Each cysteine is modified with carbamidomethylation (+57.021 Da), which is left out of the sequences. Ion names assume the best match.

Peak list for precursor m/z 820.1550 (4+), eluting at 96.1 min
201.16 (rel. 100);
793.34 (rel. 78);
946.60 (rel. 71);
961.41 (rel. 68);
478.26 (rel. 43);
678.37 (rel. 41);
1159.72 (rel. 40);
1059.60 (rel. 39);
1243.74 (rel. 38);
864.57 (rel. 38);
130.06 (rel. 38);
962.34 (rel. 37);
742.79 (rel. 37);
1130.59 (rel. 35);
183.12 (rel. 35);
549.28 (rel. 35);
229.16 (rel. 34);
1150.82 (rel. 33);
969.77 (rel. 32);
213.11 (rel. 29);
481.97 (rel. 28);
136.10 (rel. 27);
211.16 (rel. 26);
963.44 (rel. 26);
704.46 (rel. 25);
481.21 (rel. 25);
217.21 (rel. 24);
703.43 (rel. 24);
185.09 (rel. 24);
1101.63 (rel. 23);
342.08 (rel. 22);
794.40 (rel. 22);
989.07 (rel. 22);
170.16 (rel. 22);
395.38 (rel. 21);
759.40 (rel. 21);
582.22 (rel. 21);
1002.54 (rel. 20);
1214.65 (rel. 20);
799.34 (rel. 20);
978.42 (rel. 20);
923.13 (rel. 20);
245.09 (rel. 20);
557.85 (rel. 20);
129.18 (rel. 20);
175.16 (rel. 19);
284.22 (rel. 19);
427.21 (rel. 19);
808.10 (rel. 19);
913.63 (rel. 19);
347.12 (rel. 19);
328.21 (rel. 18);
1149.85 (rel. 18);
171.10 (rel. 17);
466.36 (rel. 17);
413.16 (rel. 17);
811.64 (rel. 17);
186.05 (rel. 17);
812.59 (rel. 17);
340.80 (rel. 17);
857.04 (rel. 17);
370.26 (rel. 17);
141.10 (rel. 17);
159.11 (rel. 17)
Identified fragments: 175.16 y1, 347.12 y3, 478.26 y4, 549.28 y5, 678.37 y6, 793.34 y7, 864.57 y8, 961.41 y9, 481.21 y9++, 1149.85 y22++, 229.16 b2, 978.42 b19++, 1101.63 b21++, 211.16 b2-H2O, 342.08 b3-H2O, 808.10 b16-H2O++, 201.16 a2, 794.40 y7 M+1, 962.34 y9 M+1
Best hit: EVMISVIAHAGDGNTHPLIVFDPADEAMTAR (0.90)
Modified residues: none
Formula: C142H225N39O46S2
Backbone bonds with an ion: 12 of 30
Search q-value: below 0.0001
Species: Mycolicibacterium smegmatis
Observed mass: 3276.591 Da
Order taken from the database: E1-V2, M3-H9, A10-I19, V20-F21, T29-A30

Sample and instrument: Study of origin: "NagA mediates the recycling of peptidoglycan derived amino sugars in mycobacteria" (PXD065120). The sample originates from Mycolicibacterium smegmatis. Recorded for this sample: material: whole cells; medium: Middlebrook 7H9; time: mid-exponential phase (OD600 0.8); genotype: wild type. Cleavage enzyme: trypsin. Acquired on Orbitrap Fusion. Fragment tolerance: 0.5 m/z.